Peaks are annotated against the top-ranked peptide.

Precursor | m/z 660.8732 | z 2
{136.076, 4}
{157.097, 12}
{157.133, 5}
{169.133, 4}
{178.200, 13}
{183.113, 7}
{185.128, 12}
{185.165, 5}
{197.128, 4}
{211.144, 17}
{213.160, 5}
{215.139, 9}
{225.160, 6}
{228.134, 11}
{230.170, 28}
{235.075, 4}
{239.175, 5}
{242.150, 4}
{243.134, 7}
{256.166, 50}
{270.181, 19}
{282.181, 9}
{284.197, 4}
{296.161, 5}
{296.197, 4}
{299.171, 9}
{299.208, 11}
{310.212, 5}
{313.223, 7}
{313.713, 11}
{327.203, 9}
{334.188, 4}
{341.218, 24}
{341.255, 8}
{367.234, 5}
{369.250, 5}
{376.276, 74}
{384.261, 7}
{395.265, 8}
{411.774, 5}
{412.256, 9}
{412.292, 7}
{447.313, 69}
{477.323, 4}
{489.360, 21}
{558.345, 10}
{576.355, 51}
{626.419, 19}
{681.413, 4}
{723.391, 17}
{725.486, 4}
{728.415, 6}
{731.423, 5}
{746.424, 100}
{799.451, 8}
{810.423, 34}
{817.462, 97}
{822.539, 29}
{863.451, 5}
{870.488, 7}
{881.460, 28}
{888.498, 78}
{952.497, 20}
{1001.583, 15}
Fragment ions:
mz,ion
157.097,b2
230.170,cleaved tag
256.166,b3
270.181,internal-GVL
284.197,internal-VLA
341.218,internal-GVLA
341.255,a4
369.250,b4
376.276,y1
447.313,y2
558.345,y3-H2O
576.355,y3
723.391,y4
746.424,y5-CH4SO
810.423,y5
817.462,y6-CH4SO
863.451,y6-H2O
881.460,y6
888.498,y7-CH4SO
952.497,y7
1001.583,y8-CH4SO
Rank 1: VGVLAASM(ox)EAK(tmt)
Estimated probability: 99%
Modifications: oxidation on M8 and a TMT 6/10/11-plex tag on K11 | Chemical formula: C54[13C]4H102N13[15N]O18S | Calculated mass: 1319.7322 Da | Backbone bonds with an ion: 9 of 10 | Protein match: LIM domain and actin-binding protein 1 (Lima1, Q9ERG0) | Protein positions: 499-509 | Order taken from the database: V1-G2

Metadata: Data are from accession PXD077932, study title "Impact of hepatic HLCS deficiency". Species sampled: Mus musculus. Sample details: run type: fraction series; material: liver; genotype: Hlcs floxed; time: 24 h fasted; tmt mix: eGFP-injected control and iCre-injected Hlcs liver knockout; fraction: 19. The protease here was trypsin. Acquired on Orbitrap Fusion Lumos with HCD.